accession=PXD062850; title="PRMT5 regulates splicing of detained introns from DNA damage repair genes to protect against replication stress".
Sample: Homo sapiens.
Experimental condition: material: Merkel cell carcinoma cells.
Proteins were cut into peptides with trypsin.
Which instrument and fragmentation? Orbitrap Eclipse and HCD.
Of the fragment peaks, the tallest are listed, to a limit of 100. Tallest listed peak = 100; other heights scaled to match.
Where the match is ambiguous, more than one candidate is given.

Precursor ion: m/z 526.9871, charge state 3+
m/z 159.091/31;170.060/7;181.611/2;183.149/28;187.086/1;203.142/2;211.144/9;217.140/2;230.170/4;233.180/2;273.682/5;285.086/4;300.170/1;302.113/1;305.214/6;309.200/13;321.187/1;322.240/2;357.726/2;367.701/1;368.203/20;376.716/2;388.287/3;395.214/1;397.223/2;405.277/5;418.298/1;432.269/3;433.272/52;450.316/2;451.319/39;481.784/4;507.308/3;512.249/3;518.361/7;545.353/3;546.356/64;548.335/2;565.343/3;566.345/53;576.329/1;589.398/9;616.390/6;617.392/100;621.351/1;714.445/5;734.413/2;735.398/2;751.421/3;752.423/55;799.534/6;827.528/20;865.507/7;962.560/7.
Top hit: [TMTpro]-QLAPIWDK[TMTpro] (high)
Explained intensity: 87%
Bonds covered: 7 of 7
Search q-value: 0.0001
Protein: Protein disulfide-isomerase (P4HB, P07237)
Neutral mass: 1577.939 Da
Peak identities:
b3	617.392
b2	546.356
y3	752.423
y2	566.345
b1	433.272
y1	451.319
imm. W	159.091
int. PI-CO	183.149
y3-NH3++	368.203
b5	827.528
a3	589.398
int. PI	211.144
a2	518.361
y4	865.507
y5	962.560
a5	799.534
cleaved tag	305.214
b4	714.445
a1	405.277
y5++	481.784
int. PIWD	512.249
y3-H2O	734.413
y3-NH3	735.398
y2-H2O	548.335
int. PIW	397.223
y3++	376.716
int. WD	302.113
int. IW	300.170